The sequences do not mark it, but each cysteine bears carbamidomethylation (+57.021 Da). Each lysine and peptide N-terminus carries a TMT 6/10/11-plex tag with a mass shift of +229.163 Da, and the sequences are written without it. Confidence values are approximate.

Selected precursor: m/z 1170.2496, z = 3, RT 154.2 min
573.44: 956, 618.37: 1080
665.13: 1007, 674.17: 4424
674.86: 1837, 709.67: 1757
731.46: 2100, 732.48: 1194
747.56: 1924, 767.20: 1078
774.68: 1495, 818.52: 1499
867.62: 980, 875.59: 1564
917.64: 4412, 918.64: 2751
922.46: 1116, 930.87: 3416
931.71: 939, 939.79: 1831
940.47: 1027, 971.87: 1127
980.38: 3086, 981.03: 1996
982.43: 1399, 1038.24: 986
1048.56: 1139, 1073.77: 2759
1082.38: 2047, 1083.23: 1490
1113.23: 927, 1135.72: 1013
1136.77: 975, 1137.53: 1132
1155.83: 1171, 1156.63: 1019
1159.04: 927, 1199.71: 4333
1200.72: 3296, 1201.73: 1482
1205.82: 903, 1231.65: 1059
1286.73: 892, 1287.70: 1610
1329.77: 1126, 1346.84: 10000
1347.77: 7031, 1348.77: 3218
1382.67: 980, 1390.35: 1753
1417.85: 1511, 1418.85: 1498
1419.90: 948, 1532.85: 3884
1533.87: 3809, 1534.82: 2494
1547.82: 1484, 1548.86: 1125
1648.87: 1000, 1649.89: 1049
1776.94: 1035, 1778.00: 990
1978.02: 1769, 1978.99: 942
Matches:
1) DLDSASGPQVSNFTQTVDAPNSMGLEQNK (confidence 0.99)
Chemical formula: C142[13C]8H240N38[15N]2O54S
Calculated mass: 3507.7193 Da
Mass error: +2.2 ppm
Share of listed intensity explained: 70%
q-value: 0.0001
Protein match: Histone-lysine N-methyltransferase 2A (KMT2A, Q03164)
Position in protein: 3471-3499
Neutral mass: 3507.727 Da
Peak assignments:
618.37,y3
747.56,y4
917.64,y6
1048.56,y7
1135.72,y8
1346.84,y10
674.17,y10^2
1417.85,y11
709.67,y11^2
1532.85,y12
767.20,y12^2
1155.83,y19^2
573.44,b3
731.46,b5
818.52,b6
875.59,b7
1199.71,b10
1286.73,b11
1547.82,b13
774.68,b13^2
1648.87,b14
1776.94,b15
939.79,b16^2
1082.38,b19^2
1329.77,y10-17
980.38,b17-18^2
1287.70,b23-18^2
930.87,y15^2 or b16-18^2
732.48,b5 iso1
918.64,y6 iso1
1200.72,b10 iso1
1347.77,y10 iso1
1418.85,y11 iso1
1533.87,y12 iso1
1548.86,b13 iso1
1649.89,b14 iso1
1778.00,b15 iso1

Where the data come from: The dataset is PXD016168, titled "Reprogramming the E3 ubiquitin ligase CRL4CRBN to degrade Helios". organism=Homo sapiens. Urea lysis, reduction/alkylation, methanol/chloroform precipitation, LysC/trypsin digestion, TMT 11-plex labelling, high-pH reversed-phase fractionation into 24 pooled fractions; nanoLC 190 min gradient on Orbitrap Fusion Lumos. Sample conditions: run type: fraction series; strain: Jurkat; material: cells; health: T-cell acute lymphoblastic leukemia cell line; time: 4 hours; tmt channels: vehicle (DMSO) x3, ALV1 1 µM, ALV2 1 µM; fraction: 19. The digesting enzyme was trypsin. Data were collected with CID fragmentation on Orbitrap Fusion Lumos. Fragment masses are of low resolution, good to about 0.5 m/z.